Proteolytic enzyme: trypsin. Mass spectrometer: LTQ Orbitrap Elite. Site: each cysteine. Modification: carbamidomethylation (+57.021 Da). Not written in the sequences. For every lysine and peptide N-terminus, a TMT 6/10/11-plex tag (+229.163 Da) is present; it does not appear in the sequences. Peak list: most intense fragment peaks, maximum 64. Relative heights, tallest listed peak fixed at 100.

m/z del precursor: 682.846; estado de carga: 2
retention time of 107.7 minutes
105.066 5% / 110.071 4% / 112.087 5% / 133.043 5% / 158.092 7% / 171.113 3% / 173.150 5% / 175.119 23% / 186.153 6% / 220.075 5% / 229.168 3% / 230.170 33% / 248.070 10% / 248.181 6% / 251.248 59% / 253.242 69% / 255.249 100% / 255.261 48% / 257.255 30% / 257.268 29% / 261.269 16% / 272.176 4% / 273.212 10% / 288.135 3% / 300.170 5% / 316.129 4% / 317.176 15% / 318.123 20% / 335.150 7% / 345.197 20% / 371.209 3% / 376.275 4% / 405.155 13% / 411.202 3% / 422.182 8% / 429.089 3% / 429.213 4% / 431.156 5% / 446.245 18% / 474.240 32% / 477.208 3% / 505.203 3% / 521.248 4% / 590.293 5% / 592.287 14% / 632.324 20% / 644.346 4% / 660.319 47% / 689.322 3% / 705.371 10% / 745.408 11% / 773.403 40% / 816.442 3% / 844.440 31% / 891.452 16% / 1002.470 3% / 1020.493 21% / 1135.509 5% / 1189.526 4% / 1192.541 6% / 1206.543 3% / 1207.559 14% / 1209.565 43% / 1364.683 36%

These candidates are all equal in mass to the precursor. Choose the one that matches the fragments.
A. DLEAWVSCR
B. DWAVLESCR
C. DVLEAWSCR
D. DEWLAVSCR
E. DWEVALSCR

D fits best.

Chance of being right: 99%
Explained peaks:
ion	m/z
y1+ +R	175.119
y2+ +C	335.150
y3+ +S	422.182
y4+ +V	521.248
y5+ +A	592.287
y6+ +L	705.371
y7+ +W	891.452
y8+ +E	1020.493
b1+ +D	345.197
b2+ +E	474.240
b3+ +W	660.319
b4+ +L	773.403
b5+ +A	844.440
y1-NH3+	158.092
y2-NH3+	318.123
y3-NH3+	405.155
y5-NH3++	288.135
a2+	446.245
a3+	632.324
a4+	745.408
a5+	816.442
precursor+	1364.683
internal WLA	371.209
internal EWL-H2O	411.202
internal EWL	429.213
Imm-R-NH3	112.087
Imm-C(cam)	133.043
cleaved tag	230.170